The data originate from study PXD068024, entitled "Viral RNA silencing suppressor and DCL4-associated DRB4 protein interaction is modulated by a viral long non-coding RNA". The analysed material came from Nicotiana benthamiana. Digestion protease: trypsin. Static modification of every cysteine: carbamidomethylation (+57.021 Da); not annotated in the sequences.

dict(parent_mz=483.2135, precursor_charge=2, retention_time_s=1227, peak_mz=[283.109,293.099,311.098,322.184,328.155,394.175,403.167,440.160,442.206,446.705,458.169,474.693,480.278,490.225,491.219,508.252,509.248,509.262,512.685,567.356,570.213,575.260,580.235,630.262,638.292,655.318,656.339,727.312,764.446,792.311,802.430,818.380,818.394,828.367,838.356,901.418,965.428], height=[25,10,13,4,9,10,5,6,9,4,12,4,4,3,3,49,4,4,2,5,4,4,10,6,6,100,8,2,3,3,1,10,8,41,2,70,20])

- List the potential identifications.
  M(+15.99)YFGEFR 99%

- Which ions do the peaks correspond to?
  283.109	a2
293.099	b2-H2O
322.184	y2
394.175	b3-CH4SO
440.160	b3-H2O
458.169	b3
474.693	prec-NH3++
491.219	y4-NH3
508.252	y4
580.235	b5-CH4SO
638.292	y5-NH3
655.318	y5
818.380	y6

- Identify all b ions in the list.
  b3.

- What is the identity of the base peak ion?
  It is y5 at m/z 655.318: the last 5 residues (FGEFR), charge 1+.

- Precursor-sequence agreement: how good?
  The error is +1.2 ppm relative to the theoretical m/z of 483.2129.